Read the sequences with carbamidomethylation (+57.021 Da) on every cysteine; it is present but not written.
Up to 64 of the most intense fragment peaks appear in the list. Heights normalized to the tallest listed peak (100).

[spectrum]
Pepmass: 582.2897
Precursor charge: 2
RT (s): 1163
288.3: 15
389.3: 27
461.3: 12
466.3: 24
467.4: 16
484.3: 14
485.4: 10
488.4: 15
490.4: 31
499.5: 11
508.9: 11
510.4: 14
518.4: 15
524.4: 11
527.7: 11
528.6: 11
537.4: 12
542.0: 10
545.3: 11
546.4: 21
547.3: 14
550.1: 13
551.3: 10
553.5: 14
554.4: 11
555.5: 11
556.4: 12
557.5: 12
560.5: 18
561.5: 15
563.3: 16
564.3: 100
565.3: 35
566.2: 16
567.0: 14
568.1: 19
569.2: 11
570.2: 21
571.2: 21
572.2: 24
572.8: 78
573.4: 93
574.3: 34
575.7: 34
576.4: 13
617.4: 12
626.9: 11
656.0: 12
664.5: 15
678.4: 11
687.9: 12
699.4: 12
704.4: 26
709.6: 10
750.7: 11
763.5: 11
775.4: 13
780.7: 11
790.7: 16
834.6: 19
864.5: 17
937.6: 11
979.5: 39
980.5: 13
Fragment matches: 288.3 -> y(2), 389.3 -> y(3), 488.4 -> y(4), 617.4 -> y(5), 704.4 -> y(6), 864.5 -> y(7), 979.5 -> y(8), 490.4 -> y(8)(2+), 775.4 -> b(7), 573.4 -> precursor-18(2+), 980.5 -> y(8) isotope
Peptide candidates:
  ALDCSEVTLR (0.99)
Molecular formula: C47H82N14O18S | Calculated mass: 1162.5652 Da | Bond coverage: 7 of 9 | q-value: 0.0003 | Protein match: Nicotinate phosphoribosyltransferase (NAPRT, F7CTR2) | Taxon: Equus caballus | Observed mass: 1162.565 Da | Order not fixed by the main ion series: A1-L2, L9-R10

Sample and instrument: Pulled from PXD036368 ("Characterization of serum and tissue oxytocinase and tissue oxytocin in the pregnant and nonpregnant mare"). Species sampled: Equus caballus. Peptides were generated by digestion with trypsin. The spectra were recorded on Orbitrap Fusion. Fragment masses are of low resolution, good to about 0.5 m/z.